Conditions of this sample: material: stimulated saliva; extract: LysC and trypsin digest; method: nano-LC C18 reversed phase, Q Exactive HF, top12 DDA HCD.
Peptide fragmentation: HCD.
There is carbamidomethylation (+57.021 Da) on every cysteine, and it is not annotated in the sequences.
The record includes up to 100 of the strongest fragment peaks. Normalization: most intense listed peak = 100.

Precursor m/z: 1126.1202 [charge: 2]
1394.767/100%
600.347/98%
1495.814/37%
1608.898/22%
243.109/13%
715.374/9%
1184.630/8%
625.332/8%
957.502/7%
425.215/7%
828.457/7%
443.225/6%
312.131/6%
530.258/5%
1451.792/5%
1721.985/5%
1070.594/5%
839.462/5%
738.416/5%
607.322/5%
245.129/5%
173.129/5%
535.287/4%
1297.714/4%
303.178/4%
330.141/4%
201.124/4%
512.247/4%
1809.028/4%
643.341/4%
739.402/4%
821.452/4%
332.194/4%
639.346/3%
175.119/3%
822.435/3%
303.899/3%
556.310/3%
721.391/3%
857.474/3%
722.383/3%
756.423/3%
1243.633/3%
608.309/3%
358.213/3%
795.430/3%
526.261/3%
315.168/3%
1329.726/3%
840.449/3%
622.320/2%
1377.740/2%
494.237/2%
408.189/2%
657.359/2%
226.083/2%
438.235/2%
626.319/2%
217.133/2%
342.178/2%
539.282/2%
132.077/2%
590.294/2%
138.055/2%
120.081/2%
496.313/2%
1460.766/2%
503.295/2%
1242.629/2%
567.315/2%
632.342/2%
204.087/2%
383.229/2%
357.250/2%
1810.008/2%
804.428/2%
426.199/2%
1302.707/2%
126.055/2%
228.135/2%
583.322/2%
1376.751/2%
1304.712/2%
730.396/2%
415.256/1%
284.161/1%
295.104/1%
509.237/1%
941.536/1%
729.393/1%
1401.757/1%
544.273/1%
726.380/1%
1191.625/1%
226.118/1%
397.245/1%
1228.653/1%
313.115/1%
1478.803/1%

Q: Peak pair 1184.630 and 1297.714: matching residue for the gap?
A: gap=113.084; residue=leucine or isoleucine (L/I); residue mass=113.084

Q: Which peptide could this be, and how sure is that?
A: TVNQSLLTPLNLQ(+0.98)IDPSIQR
Est. probability: 99%
Lower-ranked matches: none in contention

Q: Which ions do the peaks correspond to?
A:
1394.767	y12
600.347	y5
1495.814	y13
1608.898	y14
243.109	internal NQ
715.374	y6
1184.630	y10
625.332	b6-H2O
957.502	y8
425.215	b4-H2O
828.457	y7
443.225	b4
312.131	internal NQS-H2O
530.258	b5
1721.985	y15
1070.594	y9
839.462	b8-H2O
738.416	b7-H2O
173.129	a2
1297.714	y11
303.178	y2
330.141	internal NQS
201.124	b2
512.247	b5-H2O
1809.028	y16
643.341	b6
739.402	b7-NH3
175.119	y1
857.474	b8
756.423	b7
315.168	b3
840.449	b8-NH3
1377.740	y12-NH3
626.319	b6-NH3
342.178	internal VNQ
503.295	y4
567.315	internal PLNLQ(+0.98)
426.199	b4-NH3
228.135	internal LN
583.322	y5-NH3
1376.751	y12-H2O
415.256	internal SLLT